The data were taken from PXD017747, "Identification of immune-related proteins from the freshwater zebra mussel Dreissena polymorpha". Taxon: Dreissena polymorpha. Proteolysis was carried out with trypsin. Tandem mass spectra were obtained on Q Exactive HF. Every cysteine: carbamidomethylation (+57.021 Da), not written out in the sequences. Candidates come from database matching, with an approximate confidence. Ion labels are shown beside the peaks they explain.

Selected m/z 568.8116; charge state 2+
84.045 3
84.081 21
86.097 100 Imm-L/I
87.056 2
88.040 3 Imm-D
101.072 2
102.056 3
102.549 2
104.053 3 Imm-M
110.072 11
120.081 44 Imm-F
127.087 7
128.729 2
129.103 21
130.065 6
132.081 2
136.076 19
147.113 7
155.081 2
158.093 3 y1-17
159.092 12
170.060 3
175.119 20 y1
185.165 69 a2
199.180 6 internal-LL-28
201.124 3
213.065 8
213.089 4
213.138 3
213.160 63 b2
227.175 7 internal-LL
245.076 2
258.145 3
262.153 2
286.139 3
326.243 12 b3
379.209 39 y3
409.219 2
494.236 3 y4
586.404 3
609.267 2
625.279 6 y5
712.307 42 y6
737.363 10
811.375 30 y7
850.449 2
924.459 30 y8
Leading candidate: VLLVSMDGFR [99%]
Protein match: Ectonucleotide pyrophosphatase/phosphodiesterase family member 5 (DPMN_032503, A0A9D4RKB4); Species: Dreissena polymorpha; Stretches of unproven order: V1-L2, G8-F9